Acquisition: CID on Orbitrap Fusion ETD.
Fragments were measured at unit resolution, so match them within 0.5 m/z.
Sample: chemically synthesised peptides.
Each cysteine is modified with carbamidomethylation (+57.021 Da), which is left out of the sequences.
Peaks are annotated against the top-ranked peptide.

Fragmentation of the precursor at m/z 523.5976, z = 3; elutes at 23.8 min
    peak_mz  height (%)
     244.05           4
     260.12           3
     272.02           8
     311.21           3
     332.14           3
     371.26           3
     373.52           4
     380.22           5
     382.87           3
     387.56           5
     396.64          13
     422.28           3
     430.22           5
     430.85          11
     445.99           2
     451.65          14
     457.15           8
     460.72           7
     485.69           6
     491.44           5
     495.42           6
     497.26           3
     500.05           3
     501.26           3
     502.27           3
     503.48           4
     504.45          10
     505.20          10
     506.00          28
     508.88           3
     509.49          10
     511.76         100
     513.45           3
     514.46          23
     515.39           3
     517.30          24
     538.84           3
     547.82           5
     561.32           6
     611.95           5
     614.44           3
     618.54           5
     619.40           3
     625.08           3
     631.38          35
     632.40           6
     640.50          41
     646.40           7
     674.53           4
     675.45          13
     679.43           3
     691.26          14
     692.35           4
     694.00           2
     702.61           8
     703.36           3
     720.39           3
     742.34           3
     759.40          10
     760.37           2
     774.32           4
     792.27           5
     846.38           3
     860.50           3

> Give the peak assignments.
260.12 y2+
396.64 b7-H2O++
430.22 y4+
430.85 y8++
457.15 b4-H2O+
504.45 y9++
517.30 y5+
631.38 y6+
632.40 y6+ 13C
640.50 y12++
691.26 b6-H2O+
692.35 b6-H2O+ 13C
759.40 y7+
760.37 y7+ 13C
860.50 y8+

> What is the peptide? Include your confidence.
ECGKSFTQNSGLIK (prob. 0.99)

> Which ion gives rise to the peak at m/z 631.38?
That peak, m/z 631.38, is y6+: the last 6 residues (NSGLIK), charge 1+.

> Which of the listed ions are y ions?
y2, y4, y5, y6, y7, y8, y9 and y12.